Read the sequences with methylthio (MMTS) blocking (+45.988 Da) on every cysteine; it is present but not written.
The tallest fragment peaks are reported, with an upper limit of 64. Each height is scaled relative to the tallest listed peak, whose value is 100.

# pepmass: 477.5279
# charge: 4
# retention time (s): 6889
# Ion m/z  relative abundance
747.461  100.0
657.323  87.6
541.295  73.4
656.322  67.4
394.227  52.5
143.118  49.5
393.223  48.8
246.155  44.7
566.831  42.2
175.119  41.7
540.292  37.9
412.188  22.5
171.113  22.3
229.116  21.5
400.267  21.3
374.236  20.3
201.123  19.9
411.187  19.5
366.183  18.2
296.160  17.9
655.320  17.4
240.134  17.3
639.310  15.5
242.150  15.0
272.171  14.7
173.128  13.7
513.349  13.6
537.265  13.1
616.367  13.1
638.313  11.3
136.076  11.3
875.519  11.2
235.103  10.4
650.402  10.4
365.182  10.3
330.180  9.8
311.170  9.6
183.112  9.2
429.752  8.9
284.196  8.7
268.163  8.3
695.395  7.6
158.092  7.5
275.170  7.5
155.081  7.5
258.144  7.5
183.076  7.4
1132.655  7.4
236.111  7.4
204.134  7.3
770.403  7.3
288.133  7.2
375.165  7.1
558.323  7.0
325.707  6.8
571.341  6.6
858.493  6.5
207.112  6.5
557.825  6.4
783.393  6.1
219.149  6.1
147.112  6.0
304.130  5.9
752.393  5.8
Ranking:
  AVLSFSAVGSLQPHIKPR	0.99
Modified residues: none; Chemical formula: C87H143N25O23; Bond coverage: 12 of 17; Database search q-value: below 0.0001; Protein: S-methyl-5'-thioadenosine phosphorylase (MEU1, Q07938); Protein's organism: Saccharomyces cerevisiae; Measured neutral mass: 1906.082 Da; Residues whose order the peaks leave open: A1-V2, S4-F5, S6-A7, G9-L11
Identified fragments: 747.461 [y_6] | 143.118 [a_2] | 566.831 [y_10++] | 175.119 [y_1] | 171.113 [b_2] | 400.267 [y_3] | 374.236 [y_6++] | 240.134 [internal-SAV-H2O] | 272.171 [y_2] | 513.349 [y_4] | 616.367 [y_11++] | 875.519 [y_7] | 650.402 [y_5] | 429.752 [y_7-NH3++] | 284.196 [b_3] | 695.395 [y_13++] | 158.092 [y_1-NH3] | 258.144 [internal-SAV] | 1132.655 [y_10] | 558.323 [y_10-NH3++] | 325.707 [y_5++] | 858.493 [y_7-NH3] | 557.825 [y_10-H2O++]

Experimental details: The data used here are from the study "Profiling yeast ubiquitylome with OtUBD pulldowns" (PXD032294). The sample material stems from Saccharomyces cerevisiae. Sample conditions: material: whole cell lysate, affinity pulldown eluate; medium: YPD; time: mid-exponential phase. The peptides result from digestion with trypsin. Acquisition instrument: Q Exactive.